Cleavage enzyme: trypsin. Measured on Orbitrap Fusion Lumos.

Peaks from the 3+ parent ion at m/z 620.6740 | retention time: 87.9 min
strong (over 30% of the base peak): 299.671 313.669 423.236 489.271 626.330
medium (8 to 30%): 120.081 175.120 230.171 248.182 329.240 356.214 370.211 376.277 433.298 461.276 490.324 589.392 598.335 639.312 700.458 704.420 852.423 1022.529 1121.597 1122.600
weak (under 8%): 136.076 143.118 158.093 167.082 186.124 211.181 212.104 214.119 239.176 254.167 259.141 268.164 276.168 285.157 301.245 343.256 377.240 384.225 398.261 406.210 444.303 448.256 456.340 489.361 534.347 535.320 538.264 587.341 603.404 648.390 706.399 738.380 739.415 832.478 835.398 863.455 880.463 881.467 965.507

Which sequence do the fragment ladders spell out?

Precursor (3+) at m/z 620.6740: neutral mass 1859.000 Da.

y-ion ladder, read starting at the C-terminus, from H2O plus a proton (19.018):
y1 175.120: +156.102 = R
y2 276.168: +101.048 = T
y3 423.236: +147.068 = F
y4 538.264: +115.028 = D
y5 639.312: +101.048 = T
y6 738.380: +99.068 = V
y7 852.423: +114.043 = N
y8 965.507: +113.084 = L/I
y9 1022.529: +57.022 = G
y10 1121.597: +99.068 = V
What remains between the final y ion and the whole peptide (MH+)? 738.41 = residues not identified by this step

We read the b series from the N-terminus, starting from a proton (1.007):
b1 329.240: +328.233 = V with the terminal +229.16
b2 489.271: +160.031 = C(+57.02)
b3 626.330: +137.059 = H
b4 739.415: +113.085 = L/I

It matches [TMT6plex]-VC[Carbamidomethyl]HLVGINVTDFTR, which is 1858.993 Da by calculation. The ladders do not distinguish L from I.

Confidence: confident, 99%
Marked peaks:
120.081 F immonium
158.093 y1-NH3
175.120 y1
186.124 int. NV-CO
214.119 int. NV
230.171 tag ion
259.141 y2-NH3
276.168 y2
285.157 int. GIN
301.245 a1
313.669 b3++
329.240 b1
370.211 b4++
384.225 int. VGIN
406.210 y3-NH3
423.236 y3
448.256 b6++
461.276 a2
489.271 b2
538.264 y4
598.335 a3
626.330 b3
639.312 y5
738.380 y6
739.415 b4
835.398 y7-NH3
852.423 y7
965.507 y8
1022.529 y9
1121.597 y10
1122.600 y10 M+1
Probable second peptide in the scan: [TMT6plex]-LTFDSSFSPNTGK[TMT6plex], charge 3, m/z 620.34; its peaks: y1 376.277, y2 433.298, b2 444.303, y3 534.347, y4 648.390, b4 706.399, y6 832.478, b6 880.463